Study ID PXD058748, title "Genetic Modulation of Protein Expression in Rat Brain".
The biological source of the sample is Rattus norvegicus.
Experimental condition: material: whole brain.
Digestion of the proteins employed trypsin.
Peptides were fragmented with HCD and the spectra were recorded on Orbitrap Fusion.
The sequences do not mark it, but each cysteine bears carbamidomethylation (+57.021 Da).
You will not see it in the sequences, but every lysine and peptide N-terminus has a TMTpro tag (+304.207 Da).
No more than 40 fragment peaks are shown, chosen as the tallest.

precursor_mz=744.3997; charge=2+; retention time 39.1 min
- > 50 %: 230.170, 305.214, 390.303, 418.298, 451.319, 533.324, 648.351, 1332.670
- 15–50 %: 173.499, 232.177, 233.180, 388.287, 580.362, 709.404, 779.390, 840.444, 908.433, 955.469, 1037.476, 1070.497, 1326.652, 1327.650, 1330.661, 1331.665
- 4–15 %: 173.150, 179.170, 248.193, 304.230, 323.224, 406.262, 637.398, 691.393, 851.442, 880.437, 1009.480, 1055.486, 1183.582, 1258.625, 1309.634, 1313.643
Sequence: IDDMEEK
Match confidence: 80%
Could also be: LDDMEEK, 20%
The I/L forms fit the peaks equally well.
Observed mass: 1486.785 Da
Fragment annotation, taking the likeliest candidate: y1 = 451.319, y2 = 580.362, y3 = 709.404, y4 = 840.444, y5 = 955.469, y6 = 1070.497, b1 = 418.298, b2 = 533.324, b3 = 648.351, b4 = 779.390, b5 = 908.433, b6 = 1037.476, y3-H2O = 691.393, a1 = 390.303, a5 = 880.437, a6 = 1009.480, tag ion = 305.214